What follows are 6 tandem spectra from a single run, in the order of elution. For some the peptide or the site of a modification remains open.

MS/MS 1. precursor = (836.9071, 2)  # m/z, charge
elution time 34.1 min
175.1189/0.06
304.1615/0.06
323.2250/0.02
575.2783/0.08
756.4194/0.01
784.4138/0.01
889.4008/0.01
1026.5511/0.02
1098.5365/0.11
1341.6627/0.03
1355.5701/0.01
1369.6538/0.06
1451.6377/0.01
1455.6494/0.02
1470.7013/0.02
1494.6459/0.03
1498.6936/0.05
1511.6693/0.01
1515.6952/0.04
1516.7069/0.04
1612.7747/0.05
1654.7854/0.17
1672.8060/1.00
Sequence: (tmtpro)-SLQEQADAAEER + a sodium ion in place of a proton (+21.982 Da) (site open)
Match confidence: uncertain
Could also be: nothing close
Neutral mass: 1671.800 Da
Identified fragments:
175.1189/0.06 y1+
304.1615/0.06 y2+
323.2250/0.02 ?
575.2783/0.08 y5+
756.4194/0.01 a4+
784.4138/0.01 b4+
889.4008/0.01 y8+
1026.5511/0.02 ?
1098.5365/0.11 b7+
1341.6627/0.03 a10+
1355.5701/0.01 ?
1369.6538/0.06 b10+
1451.6377/0.01 ?
1455.6494/0.02 ?
1470.7013/0.02 a11+
1494.6459/0.03 ?
1498.6936/0.05 b11+
1511.6693/0.01 ?
1515.6952/0.04 ?
1516.7069/0.04 ?
1612.7747/0.05 ?
1654.7854/0.17 ?
1672.8060/1.00 precursor+

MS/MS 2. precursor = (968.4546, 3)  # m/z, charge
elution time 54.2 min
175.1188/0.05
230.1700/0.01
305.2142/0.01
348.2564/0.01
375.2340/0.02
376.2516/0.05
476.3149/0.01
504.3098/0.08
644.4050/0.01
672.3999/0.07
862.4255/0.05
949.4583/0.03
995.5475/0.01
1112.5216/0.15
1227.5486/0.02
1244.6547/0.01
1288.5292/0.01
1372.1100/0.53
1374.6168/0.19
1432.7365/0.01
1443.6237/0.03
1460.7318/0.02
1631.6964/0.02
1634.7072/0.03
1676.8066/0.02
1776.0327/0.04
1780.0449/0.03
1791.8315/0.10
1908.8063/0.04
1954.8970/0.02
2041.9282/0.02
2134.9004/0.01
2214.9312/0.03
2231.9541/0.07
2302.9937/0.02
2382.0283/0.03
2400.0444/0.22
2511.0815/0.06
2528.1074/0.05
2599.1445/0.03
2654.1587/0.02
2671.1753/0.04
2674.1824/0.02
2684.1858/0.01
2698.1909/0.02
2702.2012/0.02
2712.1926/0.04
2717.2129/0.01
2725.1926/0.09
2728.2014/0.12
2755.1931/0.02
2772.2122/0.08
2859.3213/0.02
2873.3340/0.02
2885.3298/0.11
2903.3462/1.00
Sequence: no peptide assigned
Neutral mass: 2902.342 Da

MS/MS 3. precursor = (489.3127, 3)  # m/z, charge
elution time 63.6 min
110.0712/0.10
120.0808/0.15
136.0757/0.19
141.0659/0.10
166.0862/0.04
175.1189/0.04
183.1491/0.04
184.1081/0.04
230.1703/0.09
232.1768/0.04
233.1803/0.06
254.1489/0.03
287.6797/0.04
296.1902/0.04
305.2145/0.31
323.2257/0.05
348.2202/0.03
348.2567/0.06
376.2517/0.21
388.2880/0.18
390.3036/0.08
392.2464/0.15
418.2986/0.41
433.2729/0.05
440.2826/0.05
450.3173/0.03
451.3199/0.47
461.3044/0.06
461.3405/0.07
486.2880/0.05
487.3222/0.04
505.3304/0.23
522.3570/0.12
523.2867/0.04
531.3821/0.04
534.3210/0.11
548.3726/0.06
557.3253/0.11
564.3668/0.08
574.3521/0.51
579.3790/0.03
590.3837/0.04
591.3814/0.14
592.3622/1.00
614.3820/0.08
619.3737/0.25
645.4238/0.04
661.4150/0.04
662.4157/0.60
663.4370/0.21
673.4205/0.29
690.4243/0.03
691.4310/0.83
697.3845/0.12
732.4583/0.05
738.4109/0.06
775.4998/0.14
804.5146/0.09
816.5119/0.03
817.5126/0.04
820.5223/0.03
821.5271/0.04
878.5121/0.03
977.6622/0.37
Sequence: (tmtpro)-SLSVIAS(-h2o)AK(tmtpro)
Match confidence: probable
Could also be: nothing close
Modified residues: a TMTpro tag on the N-terminus, dehydration on S7 and a TMTpro tag on K9
Molecular formula: C54[13C]14H118N12[15N]4O18
Calculated mass: 1464.9161 Da
Precursor mass error: +0.1 ppm
Intensity explained: 59%
Cleavages seen: 8 of 8
Protein: Metabotropic glycine receptor (Gpr158, D4A6L0)
Organism: Rattus norvegicus
Neutral mass: 1464.916 Da
Order taken from the database: none
Identified fragments:
110.0712/0.10 ?
120.0808/0.15 ?
136.0757/0.19 ?
141.0659/0.10 int AS(-h2o)
166.0862/0.04 ?
175.1189/0.04 ?
183.1491/0.04 ?
184.1081/0.04 ?
230.1703/0.09 ?
232.1768/0.04 ?
233.1803/0.06 ?
254.1489/0.03 int IAS(-h2o)
287.6797/0.04 y3-NH3++
296.1902/0.04 y3++
305.2145/0.31 intact tag
323.2257/0.05 ?
348.2202/0.03 ?
348.2567/0.06 ?
376.2517/0.21 ?
388.2880/0.18 ?
390.3036/0.08 ?
392.2464/0.15 b1+
418.2986/0.41 ?
433.2729/0.05 ?
440.2826/0.05 ?
450.3173/0.03 ?
451.3199/0.47 y1+
461.3044/0.06 ?
461.3405/0.07 ?
486.2880/0.05 ?
487.3222/0.04 b2-H2O+
505.3304/0.23 b2+
522.3570/0.12 y2+
523.2867/0.04 ?
531.3821/0.04 ?
534.3210/0.11 ?
548.3726/0.06 ?
557.3253/0.11 ?
564.3668/0.08 a3+
574.3521/0.51 b3-H2O+
579.3790/0.03 ?
590.3837/0.04 ?
591.3814/0.14 y3+
592.3622/1.00 b3+
614.3820/0.08 ?
619.3737/0.25 ?
645.4238/0.04 ?
661.4150/0.04 ?
662.4157/0.60 y4+
663.4370/0.21 a4+
673.4205/0.29 b4-H2O+
690.4243/0.03 ?
691.4310/0.83 b4+
697.3845/0.12 ?
732.4583/0.05 ?
738.4109/0.06 ?
775.4998/0.14 y5+
804.5146/0.09 b5+
816.5119/0.03 ?
817.5126/0.04 ?
820.5223/0.03 ?
821.5271/0.04 ?
878.5121/0.03 ?
977.6622/0.37 ?

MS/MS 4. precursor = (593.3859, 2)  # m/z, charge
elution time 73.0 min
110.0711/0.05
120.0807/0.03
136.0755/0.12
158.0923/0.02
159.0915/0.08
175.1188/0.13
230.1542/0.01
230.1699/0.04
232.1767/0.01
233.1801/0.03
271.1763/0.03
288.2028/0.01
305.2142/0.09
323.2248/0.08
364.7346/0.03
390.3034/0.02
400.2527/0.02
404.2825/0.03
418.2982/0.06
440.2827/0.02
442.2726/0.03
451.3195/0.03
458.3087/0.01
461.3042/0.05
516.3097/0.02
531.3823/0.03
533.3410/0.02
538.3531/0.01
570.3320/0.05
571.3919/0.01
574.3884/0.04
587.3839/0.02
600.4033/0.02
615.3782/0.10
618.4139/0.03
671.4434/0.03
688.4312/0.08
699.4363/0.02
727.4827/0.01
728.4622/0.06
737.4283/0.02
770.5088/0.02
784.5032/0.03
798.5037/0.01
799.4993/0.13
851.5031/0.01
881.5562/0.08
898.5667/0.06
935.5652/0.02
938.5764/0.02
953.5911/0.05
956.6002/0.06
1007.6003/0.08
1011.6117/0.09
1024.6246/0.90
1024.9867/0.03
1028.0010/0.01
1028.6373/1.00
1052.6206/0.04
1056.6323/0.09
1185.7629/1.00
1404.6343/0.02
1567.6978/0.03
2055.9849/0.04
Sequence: (tmtpro)-PGGVLAVLR
Match confidence: probable
Could also be: nothing close
Modified residues: a TMTpro tag on the N-terminus
Molecular formula: C48[13C]7H97N13[15N]2O13
Calculated mass: 1184.7566 Da
Precursor mass error: +0.6 ppm
Intensity explained: 32%
Cleavages seen: 8 of 8
Protein: Catechol-O-methyltransferase domain containing 1 (Comtd1, A0A8I5ZME1)
Organism: Rattus norvegicus
Neutral mass: 1184.757 Da
Order taken from the database: none
Identified fragments:
110.0711/0.05 ?
120.0807/0.03 ?
136.0755/0.12 ?
158.0923/0.02 y1-NH3+
159.0915/0.08 ?
175.1188/0.13 y1+
230.1542/0.01 ?
230.1699/0.04 ?
232.1767/0.01 ?
233.1801/0.03 ?
271.1763/0.03 y2-NH3+
288.2028/0.01 y2+
305.2142/0.09 intact tag
323.2248/0.08 ?
364.7346/0.03 ?
390.3034/0.02 ?
400.2527/0.02 ?
404.2825/0.03 ?
418.2982/0.06 ?
440.2827/0.02 ?
442.2726/0.03 ?
451.3195/0.03 ?
458.3087/0.01 y4+
461.3042/0.05 ?
516.3097/0.02 b3+
531.3823/0.03 ?
533.3410/0.02 ?
538.3531/0.01 ?
570.3320/0.05 ?
571.3919/0.01 y5+
574.3884/0.04 ?
587.3839/0.02 a4+
600.4033/0.02 ?
615.3782/0.10 b4+
618.4139/0.03 ?
671.4434/0.03 ?
688.4312/0.08 ?
699.4363/0.02 ?
727.4827/0.01 y7+
728.4622/0.06 b5+
737.4283/0.02 ?
770.5088/0.02 ?
784.5032/0.03 y8+
798.5037/0.01 ?
799.4993/0.13 b6+
851.5031/0.01 ?
881.5562/0.08 ?
898.5667/0.06 b7+
935.5652/0.02 ?
938.5764/0.02 ?
953.5911/0.05 ?
956.6002/0.06 ?
1007.6003/0.08 ?
1011.6117/0.09 ?
1024.6246/0.90 ?
1024.9867/0.03 ?
1028.0010/0.01 ?
1028.6373/1.00 ?
1052.6206/0.04 ?
1056.6323/0.09 ?
1185.7629/1.00 precursor+
1404.6343/0.02 ?
1567.6978/0.03 ?
2055.9849/0.04 ?

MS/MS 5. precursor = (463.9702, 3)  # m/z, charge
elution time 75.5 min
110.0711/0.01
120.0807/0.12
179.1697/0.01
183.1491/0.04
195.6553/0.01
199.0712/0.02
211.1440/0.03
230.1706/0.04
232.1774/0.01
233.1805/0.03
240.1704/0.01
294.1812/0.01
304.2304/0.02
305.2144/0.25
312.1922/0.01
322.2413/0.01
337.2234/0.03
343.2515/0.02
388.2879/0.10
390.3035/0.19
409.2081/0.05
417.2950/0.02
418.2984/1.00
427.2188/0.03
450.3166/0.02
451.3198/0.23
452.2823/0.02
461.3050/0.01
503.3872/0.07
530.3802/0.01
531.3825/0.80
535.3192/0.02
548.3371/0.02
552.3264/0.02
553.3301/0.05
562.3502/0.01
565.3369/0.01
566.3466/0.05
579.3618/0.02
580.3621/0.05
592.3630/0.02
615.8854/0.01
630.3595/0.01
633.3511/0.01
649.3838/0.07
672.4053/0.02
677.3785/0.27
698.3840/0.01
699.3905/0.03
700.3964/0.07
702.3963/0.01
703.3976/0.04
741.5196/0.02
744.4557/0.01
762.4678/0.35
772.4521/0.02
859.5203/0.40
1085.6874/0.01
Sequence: (tmtpro)-LLPLT(-h2o)DK(tmtpro)
Match confidence: probable
Could also be: nothing close
Modified residues: a TMTpro tag on the N-terminus, dehydration on T5 and a TMTpro tag on K7
Molecular formula: C53[13C]14H114N10[15N]4O16
Calculated mass: 1388.8888 Da
Precursor mass error: -0.0 ppm
Intensity explained: 74%
Cleavages seen: 6 of 6
Neutral mass: 1388.889 Da
Order taken from the database: none
Identified fragments:
110.0711/0.01 ?
120.0807/0.12 ?
179.1697/0.01 ?
183.1491/0.04 int LP-CO
195.6553/0.01 ?
199.0712/0.02 int T(-h2o)D
211.1440/0.03 int LP
230.1706/0.04 ?
232.1774/0.01 ?
233.1805/0.03 ?
240.1704/0.01 ?
294.1812/0.01 int PLT(-h2o)
304.2304/0.02 ?
305.2144/0.25 intact tag
312.1922/0.01 ?
322.2413/0.01 ?
337.2234/0.03 ?
343.2515/0.02 ?
388.2879/0.10 ?
390.3035/0.19 a1+
409.2081/0.05 int PLT(-h2o)D
417.2950/0.02 ?
418.2984/1.00 b1+
427.2188/0.03 ?
450.3166/0.02 ?
451.3198/0.23 y1+
452.2823/0.02 ?
461.3050/0.01 ?
503.3872/0.07 a2+
530.3802/0.01 ?
531.3825/0.80 b2+
535.3192/0.02 ?
548.3371/0.02 y2-H2O+
552.3264/0.02 ?
553.3301/0.05 ?
562.3502/0.01 ?
565.3369/0.01 ?
566.3466/0.05 y2+
579.3618/0.02 ?
580.3621/0.05 ?
592.3630/0.02 ?
615.8854/0.01 ?
630.3595/0.01 ?
633.3511/0.01 ?
649.3838/0.07 y3+
672.4053/0.02 ?
677.3785/0.27 ?
698.3840/0.01 ?
699.3905/0.03 ?
700.3964/0.07 ?
702.3963/0.01 ?
703.3976/0.04 ?
741.5196/0.02 b4+
744.4557/0.01 y4-H2O+
762.4678/0.35 y4+
772.4521/0.02 ?
859.5203/0.40 y5+
1085.6874/0.01 ?

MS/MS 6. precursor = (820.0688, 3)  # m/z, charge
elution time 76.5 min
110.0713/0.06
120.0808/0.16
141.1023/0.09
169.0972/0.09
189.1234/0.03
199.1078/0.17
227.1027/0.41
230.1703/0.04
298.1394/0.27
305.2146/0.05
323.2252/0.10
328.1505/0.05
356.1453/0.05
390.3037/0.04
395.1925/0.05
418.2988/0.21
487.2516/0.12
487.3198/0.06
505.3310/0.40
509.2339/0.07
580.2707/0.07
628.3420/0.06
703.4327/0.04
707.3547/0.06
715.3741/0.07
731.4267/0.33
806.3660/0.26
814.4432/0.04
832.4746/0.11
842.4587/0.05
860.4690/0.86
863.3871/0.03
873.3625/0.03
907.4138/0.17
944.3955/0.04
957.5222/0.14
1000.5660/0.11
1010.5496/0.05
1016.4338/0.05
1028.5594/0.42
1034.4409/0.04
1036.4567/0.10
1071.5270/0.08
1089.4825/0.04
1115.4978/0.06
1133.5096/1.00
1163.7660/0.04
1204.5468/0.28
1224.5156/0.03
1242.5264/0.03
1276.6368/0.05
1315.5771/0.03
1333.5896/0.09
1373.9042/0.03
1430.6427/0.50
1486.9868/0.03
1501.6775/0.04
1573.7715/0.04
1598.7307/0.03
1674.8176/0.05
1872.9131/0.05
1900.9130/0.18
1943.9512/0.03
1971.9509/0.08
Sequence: (tmtpro)-LSPEEPAPEAPETPEAPGGSAV with a sodium ion in place of a proton (+21.982 Da) (unlocalised)
Match confidence: probable
Could also be: nothing close
Protein: TSC22 domain family protein 3 (Tsc22d3, Q9EQZ1)
Organism: Rattus norvegicus
Neutral mass: 2457.185 Da
Identified fragments:
110.0713/0.06 ?
120.0808/0.16 ?
141.1023/0.09 int PA-CO
169.0972/0.09 int PA
189.1234/0.03 y2+
199.1078/0.17 int TP
227.1027/0.41 int PE
230.1703/0.04 ?
298.1394/0.27 int EPA
305.2146/0.05 intact tag
323.2252/0.10 ?
328.1505/0.05 int PET
356.1453/0.05 int PEE
390.3037/0.04 a1+
395.1925/0.05 int EPAP
418.2988/0.21 b1+
487.2516/0.12 y6+
487.3198/0.06 b2-H2O+
505.3310/0.40 b2+
509.2339/0.07 ?
580.2707/0.07 ?
628.3420/0.06 ?
703.4327/0.04 a4+
707.3547/0.06 ?
715.3741/0.07 ?
731.4267/0.33 b4+
806.3660/0.26 y9+
814.4432/0.04 ?
832.4746/0.11 a5+
842.4587/0.05 b5-H2O+
860.4690/0.86 b5+
863.3871/0.03 ?
873.3625/0.03 ?
907.4138/0.17 y10+
944.3955/0.04 ?
957.5222/0.14 b6+
1000.5660/0.11 a7+
1010.5496/0.05 b7-H2O+
1016.4338/0.05 ?
1028.5594/0.42 b7+
1034.4409/0.04 ?
1036.4567/0.10 y11+
1071.5270/0.08 ?
1089.4825/0.04 ?
1115.4978/0.06 y12-H2O+
1133.5096/1.00 y12+
1163.7660/0.04 ?
1204.5468/0.28 y13+
1224.5156/0.03 ?
1242.5264/0.03 ?
1276.6368/0.05 ?
1315.5771/0.03 y14-H2O+
1333.5896/0.09 y14+
1373.9042/0.03 ?
1430.6427/0.50 y15+
1486.9868/0.03 ?
1501.6775/0.04 y16+
1573.7715/0.04 ?
1598.7307/0.03 y17+
1674.8176/0.05 ?
1872.9131/0.05 a15+
1900.9130/0.18 b15+
1943.9512/0.03 a16+
1971.9509/0.08 b16+

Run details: Sample origin: Rattus norvegicus. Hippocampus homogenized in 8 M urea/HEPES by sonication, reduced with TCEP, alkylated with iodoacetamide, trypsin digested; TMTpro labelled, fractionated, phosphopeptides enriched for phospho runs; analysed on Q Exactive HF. The sample: material: hippocampus; time: aged (70 weeks old at start); tmt mix: ethanol gavage and water gavage rats; fraction: 5. The protein sample was treated with trypsin for digestion. Spectra were acquired on Q Exactive HF.